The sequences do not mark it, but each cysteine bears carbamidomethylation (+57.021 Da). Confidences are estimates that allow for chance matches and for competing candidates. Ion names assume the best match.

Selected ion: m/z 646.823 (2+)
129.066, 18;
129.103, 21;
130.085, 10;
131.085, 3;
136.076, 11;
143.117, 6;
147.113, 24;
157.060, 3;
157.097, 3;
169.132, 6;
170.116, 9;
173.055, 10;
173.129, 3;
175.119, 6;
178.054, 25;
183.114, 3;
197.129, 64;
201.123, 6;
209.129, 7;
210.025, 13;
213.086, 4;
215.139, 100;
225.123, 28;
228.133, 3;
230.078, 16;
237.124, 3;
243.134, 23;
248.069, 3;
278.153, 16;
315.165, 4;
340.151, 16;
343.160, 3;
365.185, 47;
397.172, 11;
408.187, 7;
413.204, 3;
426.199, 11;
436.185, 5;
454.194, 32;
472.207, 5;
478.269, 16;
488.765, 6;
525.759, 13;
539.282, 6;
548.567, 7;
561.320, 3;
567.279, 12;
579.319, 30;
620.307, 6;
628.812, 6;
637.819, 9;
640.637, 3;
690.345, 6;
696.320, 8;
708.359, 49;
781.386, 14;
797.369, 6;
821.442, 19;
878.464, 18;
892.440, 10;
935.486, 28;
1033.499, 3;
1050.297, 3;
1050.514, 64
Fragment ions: 129.103: y1-H2O, 130.085: y1-NH3, 147.113: y1, 173.055: int DG, 173.129: int LS-CO, 183.114: int LS-H2O, 201.123: int LS, 215.139: a2, 225.123: b2-H2O, 228.133: int GGL, 230.078: int DGG, 243.134: b2, 278.153: y2, 340.151: b3-H2O, 343.160: int IDGG, 365.185: y3, 397.172: b4-H2O, 454.194: b5-H2O, 472.207: b5, 478.269: y4, 525.759: y10 2+, 567.279: b6-H2O, 579.319: y5, 637.819: p-H2O 2+, 690.345: y6-H2O, 696.320: b7-H2O, 708.359: y6, 797.369: b8-H2O, 821.442: y7, 878.464: y8, 935.486: y9, 1050.514: y10
Rank 1: EIDGGLETLSMK
P(correct): 99%
Mods: none | Intensity explained: 70% | Bonds covered: 10 of 11

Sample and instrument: Origin (species): Dictyostelium discoideum. Conditions of this sample: strain: AX3; genotype: wild type; treatment: immunoprecipitation with anti-O-Ser-fucose antibody; extract: anti-FOS immunoprecipitate. Digestion was done with trypsin. The mass spectrometer used was Q Exactive Plus, with HCD as the fragmentation method.